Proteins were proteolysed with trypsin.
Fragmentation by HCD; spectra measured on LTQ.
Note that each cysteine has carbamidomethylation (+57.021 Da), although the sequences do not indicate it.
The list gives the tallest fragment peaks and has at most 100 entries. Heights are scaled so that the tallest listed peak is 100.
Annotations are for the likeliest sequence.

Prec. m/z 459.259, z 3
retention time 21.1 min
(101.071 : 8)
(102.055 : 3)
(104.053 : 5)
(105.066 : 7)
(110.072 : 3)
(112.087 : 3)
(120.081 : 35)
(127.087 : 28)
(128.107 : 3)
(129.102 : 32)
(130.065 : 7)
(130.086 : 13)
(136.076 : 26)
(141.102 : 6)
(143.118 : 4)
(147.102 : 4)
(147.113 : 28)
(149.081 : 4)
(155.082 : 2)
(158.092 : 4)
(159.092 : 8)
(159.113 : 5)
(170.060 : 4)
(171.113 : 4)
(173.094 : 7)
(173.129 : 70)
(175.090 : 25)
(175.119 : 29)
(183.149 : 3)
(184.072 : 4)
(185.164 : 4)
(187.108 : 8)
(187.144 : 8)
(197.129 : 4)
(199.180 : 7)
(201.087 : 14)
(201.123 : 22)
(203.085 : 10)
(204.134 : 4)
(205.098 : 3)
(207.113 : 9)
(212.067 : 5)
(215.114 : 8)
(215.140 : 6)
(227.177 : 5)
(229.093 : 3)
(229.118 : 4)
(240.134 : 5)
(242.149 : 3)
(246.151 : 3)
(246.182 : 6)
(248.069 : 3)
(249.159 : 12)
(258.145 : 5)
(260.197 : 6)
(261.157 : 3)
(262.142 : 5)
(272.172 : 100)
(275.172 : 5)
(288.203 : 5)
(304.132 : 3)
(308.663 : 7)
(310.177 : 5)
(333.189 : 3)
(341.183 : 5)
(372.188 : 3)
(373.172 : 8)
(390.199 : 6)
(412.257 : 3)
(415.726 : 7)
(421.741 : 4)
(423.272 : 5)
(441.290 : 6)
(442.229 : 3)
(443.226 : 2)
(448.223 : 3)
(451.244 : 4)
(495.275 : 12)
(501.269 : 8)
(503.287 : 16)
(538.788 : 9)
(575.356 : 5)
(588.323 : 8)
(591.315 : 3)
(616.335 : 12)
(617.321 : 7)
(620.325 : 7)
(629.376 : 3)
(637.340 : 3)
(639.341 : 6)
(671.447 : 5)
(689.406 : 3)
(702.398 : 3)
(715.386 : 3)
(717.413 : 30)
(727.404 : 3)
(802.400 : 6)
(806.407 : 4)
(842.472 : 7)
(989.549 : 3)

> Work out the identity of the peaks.
y(1)+ +K 147.113
y(2)+ +Q 275.172
y(4)+ +PE 501.269
y(8)+ 842.472
y(8)++ 421.741
y(9)+ +F 989.549
y(9)++ 495.275
y(10)++ +S 538.788
y(11)++ +V 588.323
b(2)+ +TV 201.123
b(6)+ 591.315
y(1)-H2O+ 129.102
y(1)-NH3+ 130.086
y(2)-NH3+ 258.145
a(2)+ 173.129
imm(Q) 101.071
imm(E) 102.055
imm(F) 120.081

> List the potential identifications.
{"TVVSFGGVKPEQK": 0.99}

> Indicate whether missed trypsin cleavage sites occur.
Zero.

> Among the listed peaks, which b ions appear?
b2 and b6.